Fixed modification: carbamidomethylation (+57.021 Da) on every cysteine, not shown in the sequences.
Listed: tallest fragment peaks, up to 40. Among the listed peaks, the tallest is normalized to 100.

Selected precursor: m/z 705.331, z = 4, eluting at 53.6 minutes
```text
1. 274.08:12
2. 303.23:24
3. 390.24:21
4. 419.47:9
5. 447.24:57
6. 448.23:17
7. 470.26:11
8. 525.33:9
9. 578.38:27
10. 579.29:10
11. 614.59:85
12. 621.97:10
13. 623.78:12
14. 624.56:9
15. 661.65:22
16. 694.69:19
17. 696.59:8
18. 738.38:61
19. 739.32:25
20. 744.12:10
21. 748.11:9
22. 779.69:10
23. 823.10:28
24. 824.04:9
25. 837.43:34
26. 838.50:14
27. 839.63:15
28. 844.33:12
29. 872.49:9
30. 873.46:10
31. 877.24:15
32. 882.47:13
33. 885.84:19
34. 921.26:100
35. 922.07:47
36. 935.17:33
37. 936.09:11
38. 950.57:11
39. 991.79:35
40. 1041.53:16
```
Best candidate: QYHLVEYHGDPEATEVLVCMGSGAR, probability 90%
PTMs: only the fixed ones; Calculated mass: 2817.2850 Da; Observed mass: 2817.295 Da; Residues whose order the peaks leave open: Q1-D10, P11-V16, G23-R25
Fragment matches: y3 303.23, y4 390.24, y8++ 419.47, y5 447.24, y5 M+1 448.23, b4-NH3 or y10++ 525.33, y6 578.38, y6 M+1 579.29, b10++ 621.97, b18+++ 694.69, y7 738.38, y7 M+1 739.32, y8 837.43, y8 M+1 838.50, b22+++ 839.63, b16++ 935.17, y9 950.57, b17++ 991.79

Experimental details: The sample was taken from Cutibacterium granulosum DSM 20700. Proteins were digested with trypsin. Acquired on Orbitrap Fusion Lumos with CID. Expect fragment mass errors of up to 0.5 m/z.